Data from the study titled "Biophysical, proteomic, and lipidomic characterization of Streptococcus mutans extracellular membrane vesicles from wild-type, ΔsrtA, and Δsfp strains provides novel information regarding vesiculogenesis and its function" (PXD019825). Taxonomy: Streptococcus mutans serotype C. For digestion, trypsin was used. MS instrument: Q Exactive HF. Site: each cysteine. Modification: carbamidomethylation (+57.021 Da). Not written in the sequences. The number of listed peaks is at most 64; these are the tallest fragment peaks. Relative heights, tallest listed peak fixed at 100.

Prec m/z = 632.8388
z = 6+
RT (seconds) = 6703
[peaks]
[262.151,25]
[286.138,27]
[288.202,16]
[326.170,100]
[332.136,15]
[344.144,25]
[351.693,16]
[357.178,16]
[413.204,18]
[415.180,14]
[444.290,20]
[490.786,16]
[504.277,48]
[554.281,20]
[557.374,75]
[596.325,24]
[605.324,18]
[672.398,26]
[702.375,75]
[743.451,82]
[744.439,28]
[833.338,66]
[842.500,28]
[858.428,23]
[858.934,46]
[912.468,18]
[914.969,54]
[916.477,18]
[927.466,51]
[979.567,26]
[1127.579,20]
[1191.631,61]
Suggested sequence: ALNELEKEISPLDLDAVIISHYHPDHVADLGVLR
Probability: 90%
Modifications: none
Chemical formula: C170H271N45O53
Precursor mass error: -0.1 ppm
Source protein: MBL fold metallo-hydrolase (IGS65_006335, A0AAX1K0V8)
Residues: 40-73
Protein's organism: Streptococcus mutans
Precursor neutral mass: 3790.989 Da
Interpreted peaks: int(PLD) = 326.17; y5 = 557.37; y11 = 1191.63; y16(2+) = 914.97; b8 = 927.47; y15(2+) 13C = 858.93; y8 = 842.50; int(DAV) = 286.14; y6 = 672.40; y9 = 979.57; int(DLD) = 344.14; y11(2+) = 596.33; y15(2+) = 858.43; y4 = 444.29; b10 = 1127.58; int(PLDLD) = 554.28; y2 = 288.20; int(DLDA) = 415.18